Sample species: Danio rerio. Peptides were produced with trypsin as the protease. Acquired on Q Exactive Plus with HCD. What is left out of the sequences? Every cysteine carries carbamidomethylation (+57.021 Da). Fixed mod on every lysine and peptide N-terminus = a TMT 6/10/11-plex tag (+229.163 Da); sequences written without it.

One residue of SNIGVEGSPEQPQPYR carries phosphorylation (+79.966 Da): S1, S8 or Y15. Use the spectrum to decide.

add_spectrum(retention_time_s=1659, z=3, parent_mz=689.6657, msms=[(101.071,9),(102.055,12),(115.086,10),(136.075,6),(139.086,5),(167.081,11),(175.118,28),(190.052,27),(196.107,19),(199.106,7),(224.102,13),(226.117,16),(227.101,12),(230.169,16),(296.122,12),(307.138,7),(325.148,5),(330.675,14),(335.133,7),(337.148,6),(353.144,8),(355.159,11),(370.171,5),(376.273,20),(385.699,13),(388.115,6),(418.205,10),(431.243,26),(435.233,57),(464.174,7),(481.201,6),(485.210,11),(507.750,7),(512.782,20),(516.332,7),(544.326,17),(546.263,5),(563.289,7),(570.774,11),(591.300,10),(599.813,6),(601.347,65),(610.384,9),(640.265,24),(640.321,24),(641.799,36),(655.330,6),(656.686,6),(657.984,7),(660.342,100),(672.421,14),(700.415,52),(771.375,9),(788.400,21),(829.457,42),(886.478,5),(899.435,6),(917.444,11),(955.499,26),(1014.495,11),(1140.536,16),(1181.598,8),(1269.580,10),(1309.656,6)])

Modification at S8 explains b4 at 601.347, b5 at 700.415 and b6 at 829.457; modification at S1 does not. ion(s): y3 at 435.233, y5 at 660.342 and y6 at 788.400 | fits: S8 | does not fit: Y15. The modification lies on S8, hence SNIGVEGS(ph)PEQPQPYR.

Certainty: 0.99
Matched peaks: 175.118 y1, 435.233 y3, 563.289 y4, 660.342 y5, 330.675 y5^2+, 788.400 y6, 917.444 y7, 1014.495 y8, 507.750 y8^2+, 431.243 b2, 544.326 b3, 601.347 b4, 700.415 b5, 829.457 b6, 886.478 b7, 418.205 y3-NH3, 546.263 y4-NH3, 771.375 y6-NH3, 899.435 y7-H2O, 1140.536 y10-H3PO4, 570.774 y10-H3PO4^2+, 1269.580 y11-H3PO4, 955.499 b8-H3PO4, 1181.598 b10-H3PO4, 1309.656 b11-H3PO4, 516.332 a3, 672.421 a5, 199.106 internal PE-CO, 226.117 internal QP, 227.101 internal PE, 337.148 internal PEQ-H2O, 355.159 internal PEQ, 101.071 immonium Q, 102.055 immonium E, 136.075 immonium Y, 230.169 whole tag